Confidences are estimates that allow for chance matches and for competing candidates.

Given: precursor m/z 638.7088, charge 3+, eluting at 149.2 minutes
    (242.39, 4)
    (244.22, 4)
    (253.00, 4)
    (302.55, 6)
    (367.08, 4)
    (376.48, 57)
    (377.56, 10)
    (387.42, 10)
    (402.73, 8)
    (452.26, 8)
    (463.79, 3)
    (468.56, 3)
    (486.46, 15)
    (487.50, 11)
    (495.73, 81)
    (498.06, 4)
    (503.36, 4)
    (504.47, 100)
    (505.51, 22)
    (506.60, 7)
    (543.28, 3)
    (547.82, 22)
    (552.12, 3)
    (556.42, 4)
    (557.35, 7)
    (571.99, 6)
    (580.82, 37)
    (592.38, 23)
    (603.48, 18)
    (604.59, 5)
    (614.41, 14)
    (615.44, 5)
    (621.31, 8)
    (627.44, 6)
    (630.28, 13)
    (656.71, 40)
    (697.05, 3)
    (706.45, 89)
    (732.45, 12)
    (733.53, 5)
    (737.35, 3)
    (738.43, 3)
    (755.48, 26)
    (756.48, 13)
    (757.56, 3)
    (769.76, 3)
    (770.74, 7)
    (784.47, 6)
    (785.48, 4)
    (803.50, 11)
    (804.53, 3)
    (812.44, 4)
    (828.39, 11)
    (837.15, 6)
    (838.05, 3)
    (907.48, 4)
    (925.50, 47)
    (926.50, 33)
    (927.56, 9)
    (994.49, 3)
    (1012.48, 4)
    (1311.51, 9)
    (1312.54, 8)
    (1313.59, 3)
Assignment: LQVDSLVGLSVAEVQK[TMT6plex]
Chance of being right: 99%
PTMs: a TMT 6/10/11-plex tag on K16; Molecular formula: C82[13C]4H149N20[15N]O27; Error: +0.5 ppm; Explained intensity: 67%; Bond coverage: 12 of 15; Organism: Mus musculus
Fragment annotation: 376.48 y1 | 504.47 y2 | 603.48 y3 | 732.45 y4 | 803.50 y5 | 402.73 y5++ | 495.73 y7++ | 552.12 y8++ | 580.82 y9++ | 630.28 y10++ | 837.15 y14++ | 242.39 b2 | 543.28 b5 | 755.48 b7 | 812.44 b8 | 925.50 b9 | 1012.48 b10 | 556.42 b11++ | 1311.51 b13 | 656.71 b13++ | 486.46 y2-H2O | 697.05 b14-H2O++ | 828.39 y14-H2O++ or y14-NH3++ | 377.56 y1 iso1 | 505.51 y2 iso1 | 604.59 y3 iso1 | 733.53 y4 iso1 | 756.48 b7 iso1 | 804.53 y5 iso1 | 926.50 b9 iso1 | 1312.54 b13 iso1

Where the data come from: Derived from Mus musculus. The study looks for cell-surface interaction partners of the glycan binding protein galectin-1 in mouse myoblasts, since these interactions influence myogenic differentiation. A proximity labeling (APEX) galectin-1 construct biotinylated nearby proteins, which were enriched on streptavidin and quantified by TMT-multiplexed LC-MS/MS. Recorded for this sample: strain: C2C12; material: myoblast cells; treatment: APEX-galectin-1 proximity labeling; extract: streptavidin enrichment of biotinylated proteins. Cleaved with trypsin. Precursors were fragmented using CID; instrument: Orbitrap Fusion. Fragment m/z values are accurate only to about 0.5.